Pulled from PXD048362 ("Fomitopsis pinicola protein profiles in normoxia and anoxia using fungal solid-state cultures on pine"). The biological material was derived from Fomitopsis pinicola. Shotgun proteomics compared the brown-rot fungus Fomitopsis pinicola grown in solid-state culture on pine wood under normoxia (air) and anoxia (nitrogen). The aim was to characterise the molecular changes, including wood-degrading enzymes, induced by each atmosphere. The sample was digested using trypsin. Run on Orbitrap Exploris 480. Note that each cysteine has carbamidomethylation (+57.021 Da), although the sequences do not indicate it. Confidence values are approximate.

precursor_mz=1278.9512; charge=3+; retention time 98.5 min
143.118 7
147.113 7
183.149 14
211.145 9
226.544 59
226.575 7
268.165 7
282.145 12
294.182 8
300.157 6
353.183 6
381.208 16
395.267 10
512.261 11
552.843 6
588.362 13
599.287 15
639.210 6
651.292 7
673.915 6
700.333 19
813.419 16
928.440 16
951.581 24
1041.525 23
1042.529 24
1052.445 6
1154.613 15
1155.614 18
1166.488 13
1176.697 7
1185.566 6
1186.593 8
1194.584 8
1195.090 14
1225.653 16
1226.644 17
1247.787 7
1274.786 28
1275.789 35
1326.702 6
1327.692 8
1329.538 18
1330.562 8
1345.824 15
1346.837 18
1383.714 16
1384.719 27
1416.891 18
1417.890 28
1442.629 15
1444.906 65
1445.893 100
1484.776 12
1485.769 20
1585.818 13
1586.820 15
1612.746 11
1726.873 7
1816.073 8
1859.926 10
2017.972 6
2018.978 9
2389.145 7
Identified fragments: {"y6": 651.29, "y10": 1052.45, "y11": 1166.49, "y12": 1329.54, "y13": 1442.63, "y15": 1612.75, "b25-NH3++": 1383.71}
What it could be:
- SPHIIFESADLDQATNWALLGILYNTGQDCTAGSR: 60%
Probably co-isolated: GLPITEALRPLIAVPTTAGTGSETTGTAILDITSMSFK, charge 3, m/z 1277.69; its peaks: y1 147.11, b3 268.17, y2 294.18, y5 599.29, y6 700.33, y7 813.42, y9 1041.53, y10 1154.61, y11 1225.65, b12 1274.79, y12 1326.70, b13 1345.82, y14 1484.78, y15 1585.82